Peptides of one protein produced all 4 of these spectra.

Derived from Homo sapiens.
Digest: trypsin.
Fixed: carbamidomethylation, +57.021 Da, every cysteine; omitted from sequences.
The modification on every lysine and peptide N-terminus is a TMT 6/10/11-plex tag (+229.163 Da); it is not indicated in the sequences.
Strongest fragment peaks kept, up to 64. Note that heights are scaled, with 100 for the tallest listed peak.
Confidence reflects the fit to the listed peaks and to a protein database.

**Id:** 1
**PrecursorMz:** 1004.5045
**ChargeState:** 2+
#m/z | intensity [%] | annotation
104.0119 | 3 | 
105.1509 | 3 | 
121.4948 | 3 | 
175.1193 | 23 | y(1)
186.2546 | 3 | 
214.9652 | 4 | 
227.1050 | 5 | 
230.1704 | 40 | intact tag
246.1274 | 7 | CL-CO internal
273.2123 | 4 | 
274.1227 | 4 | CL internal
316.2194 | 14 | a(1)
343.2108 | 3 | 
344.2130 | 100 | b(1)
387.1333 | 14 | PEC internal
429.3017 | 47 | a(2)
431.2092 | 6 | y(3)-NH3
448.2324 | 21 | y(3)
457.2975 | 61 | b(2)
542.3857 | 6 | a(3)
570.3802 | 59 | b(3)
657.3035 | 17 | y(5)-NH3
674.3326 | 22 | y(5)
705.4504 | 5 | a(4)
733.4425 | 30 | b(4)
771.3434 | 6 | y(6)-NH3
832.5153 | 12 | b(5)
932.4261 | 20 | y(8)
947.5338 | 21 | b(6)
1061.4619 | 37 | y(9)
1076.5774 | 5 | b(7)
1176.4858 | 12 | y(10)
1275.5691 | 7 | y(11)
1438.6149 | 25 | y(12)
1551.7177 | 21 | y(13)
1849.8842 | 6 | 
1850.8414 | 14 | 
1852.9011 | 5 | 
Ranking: {"NILYVDESGNPECLR": "99%"}

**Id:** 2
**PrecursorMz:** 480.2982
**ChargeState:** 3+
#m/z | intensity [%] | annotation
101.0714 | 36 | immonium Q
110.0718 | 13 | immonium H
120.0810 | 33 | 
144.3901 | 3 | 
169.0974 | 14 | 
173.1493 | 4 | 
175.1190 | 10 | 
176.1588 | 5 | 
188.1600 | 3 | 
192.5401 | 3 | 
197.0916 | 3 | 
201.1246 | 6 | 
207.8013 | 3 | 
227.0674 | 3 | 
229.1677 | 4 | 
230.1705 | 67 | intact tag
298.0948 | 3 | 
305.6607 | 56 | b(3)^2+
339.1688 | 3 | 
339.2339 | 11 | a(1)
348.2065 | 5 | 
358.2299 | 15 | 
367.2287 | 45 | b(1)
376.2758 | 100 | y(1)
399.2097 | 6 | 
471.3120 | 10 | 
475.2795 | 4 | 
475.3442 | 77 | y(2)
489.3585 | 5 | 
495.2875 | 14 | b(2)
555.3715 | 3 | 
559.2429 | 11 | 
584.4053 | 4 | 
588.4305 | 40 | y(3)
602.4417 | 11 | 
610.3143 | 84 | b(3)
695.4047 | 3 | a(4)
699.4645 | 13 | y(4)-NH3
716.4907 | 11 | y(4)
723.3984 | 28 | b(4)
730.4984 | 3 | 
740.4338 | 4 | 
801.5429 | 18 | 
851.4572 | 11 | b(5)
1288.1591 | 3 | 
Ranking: {"HQDLQLVK": "99%"}

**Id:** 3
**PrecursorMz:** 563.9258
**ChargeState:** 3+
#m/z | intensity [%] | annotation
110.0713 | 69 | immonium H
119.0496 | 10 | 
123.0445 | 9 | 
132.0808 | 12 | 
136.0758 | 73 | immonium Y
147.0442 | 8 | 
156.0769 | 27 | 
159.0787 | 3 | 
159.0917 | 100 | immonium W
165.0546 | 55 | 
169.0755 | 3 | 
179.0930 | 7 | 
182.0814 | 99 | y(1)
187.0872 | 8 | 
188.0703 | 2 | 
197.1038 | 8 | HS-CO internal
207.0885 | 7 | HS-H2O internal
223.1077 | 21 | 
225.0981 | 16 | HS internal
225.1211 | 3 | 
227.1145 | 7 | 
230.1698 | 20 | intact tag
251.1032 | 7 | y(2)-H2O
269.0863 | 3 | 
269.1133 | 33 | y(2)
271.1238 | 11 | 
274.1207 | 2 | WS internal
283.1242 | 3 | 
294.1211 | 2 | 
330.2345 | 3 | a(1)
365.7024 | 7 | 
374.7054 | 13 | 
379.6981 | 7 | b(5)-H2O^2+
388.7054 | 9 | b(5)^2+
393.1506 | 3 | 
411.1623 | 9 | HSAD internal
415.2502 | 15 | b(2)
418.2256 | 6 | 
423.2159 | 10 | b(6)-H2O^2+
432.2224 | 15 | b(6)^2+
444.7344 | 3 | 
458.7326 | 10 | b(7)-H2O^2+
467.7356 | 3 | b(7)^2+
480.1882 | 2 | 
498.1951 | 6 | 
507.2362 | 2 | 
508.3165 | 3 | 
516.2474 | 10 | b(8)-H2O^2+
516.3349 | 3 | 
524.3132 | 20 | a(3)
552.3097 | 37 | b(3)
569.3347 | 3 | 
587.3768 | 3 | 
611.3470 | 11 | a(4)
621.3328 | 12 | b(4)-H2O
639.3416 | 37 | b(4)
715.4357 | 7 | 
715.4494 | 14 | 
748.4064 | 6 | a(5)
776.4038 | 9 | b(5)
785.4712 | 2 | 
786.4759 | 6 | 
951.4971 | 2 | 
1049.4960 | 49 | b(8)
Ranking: {"QGHSHSADWWSY": "99%"}

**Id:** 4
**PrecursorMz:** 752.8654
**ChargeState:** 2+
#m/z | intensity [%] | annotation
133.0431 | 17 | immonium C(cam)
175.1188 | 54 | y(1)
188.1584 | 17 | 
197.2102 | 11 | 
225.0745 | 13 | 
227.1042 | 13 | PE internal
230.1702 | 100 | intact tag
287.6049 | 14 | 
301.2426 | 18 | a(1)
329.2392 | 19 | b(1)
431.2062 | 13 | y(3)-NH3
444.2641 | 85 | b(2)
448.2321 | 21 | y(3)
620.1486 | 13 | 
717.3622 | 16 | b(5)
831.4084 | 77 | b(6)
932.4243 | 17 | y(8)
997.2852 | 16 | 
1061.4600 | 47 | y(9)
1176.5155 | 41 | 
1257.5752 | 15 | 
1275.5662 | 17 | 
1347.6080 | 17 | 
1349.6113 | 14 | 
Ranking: {"VDESGNPECLR": "99%"}

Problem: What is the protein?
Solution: Ribosomal protein S6 kinase alpha-1 (RPS6KA1, Q15418).

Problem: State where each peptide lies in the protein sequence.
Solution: QGHSHSADWWSY (237-248), NILYVDESGNPECLR (540-554), VDESGNPECLR (544-554), HQDLQLVK (688-695).

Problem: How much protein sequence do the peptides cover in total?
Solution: The peptides cover 35 of the 735 residues, i.e. 5%.